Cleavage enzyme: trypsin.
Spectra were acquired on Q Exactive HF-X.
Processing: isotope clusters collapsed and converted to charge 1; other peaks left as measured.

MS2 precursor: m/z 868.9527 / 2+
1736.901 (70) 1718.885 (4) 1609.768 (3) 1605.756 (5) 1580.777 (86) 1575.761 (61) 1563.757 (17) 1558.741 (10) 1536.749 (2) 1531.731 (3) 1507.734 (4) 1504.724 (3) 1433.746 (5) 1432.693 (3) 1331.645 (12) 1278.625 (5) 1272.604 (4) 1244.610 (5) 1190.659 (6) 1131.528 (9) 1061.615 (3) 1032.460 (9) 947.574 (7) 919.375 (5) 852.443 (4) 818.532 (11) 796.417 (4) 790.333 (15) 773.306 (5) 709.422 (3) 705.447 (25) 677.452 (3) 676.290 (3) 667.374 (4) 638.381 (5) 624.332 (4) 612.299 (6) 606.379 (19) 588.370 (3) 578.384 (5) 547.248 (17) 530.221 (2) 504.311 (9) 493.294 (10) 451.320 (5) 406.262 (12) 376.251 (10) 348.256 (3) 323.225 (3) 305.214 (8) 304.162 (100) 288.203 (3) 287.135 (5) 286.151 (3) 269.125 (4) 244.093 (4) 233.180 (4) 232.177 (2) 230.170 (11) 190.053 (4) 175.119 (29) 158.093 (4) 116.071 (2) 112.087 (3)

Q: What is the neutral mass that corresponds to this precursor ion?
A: 1735.891 Da = 2 × (m/z − 1.00728).

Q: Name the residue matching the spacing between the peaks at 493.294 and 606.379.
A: Subtraction gives 113.085, which matches the residue mass of leucine or isoleucine (L/I) (113.084).

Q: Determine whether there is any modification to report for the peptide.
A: Yes, the peptide bears a TMTpro tag on the N-terminus.

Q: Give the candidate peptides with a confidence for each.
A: [+304.2071]-TSLVIENEAGDER 0.99

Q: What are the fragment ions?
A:
* 112.087 = immonium R-NH3
* 158.093 = y1-NH3
* 175.119 = y1
* 244.093 = internal-EN
* 286.151 = y2-H2O
* 287.135 = y2-NH3
* 304.162 = y2
* 305.214 = whole tag
* 406.262 = b1
* 493.294 = b2
* 530.221 = y5-NH3
* 547.248 = y5
* 578.384 = a3
* 588.370 = b3-H2O
* 606.379 = b3
* 676.290 = y6
* 677.452 = a4
* 705.447 = b4
* 773.306 = y7-NH3
* 790.333 = y7
* 818.532 = b5
* 919.375 = y8
* 947.574 = b6
* 1032.460 = y9
* 1061.615 = b7
* 1131.528 = y10
* 1190.659 = b8
* 1244.610 = y11
* 1331.645 = y12
* 1433.746 = b11
* 1736.901 = precursor

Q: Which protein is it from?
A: Inter-alpha-trypsin inhibitor heavy chain H2 (ITIH2, P19823), residues 626 to 638.

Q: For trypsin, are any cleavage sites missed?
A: No missed cleavages.

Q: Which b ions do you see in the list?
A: b1, b2, b3, b4, b5, b6, b7, b8 and b11.

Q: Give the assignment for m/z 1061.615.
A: m/z 1061.615 is b7: the first 7 residues (TSLVIEN), charge 1+.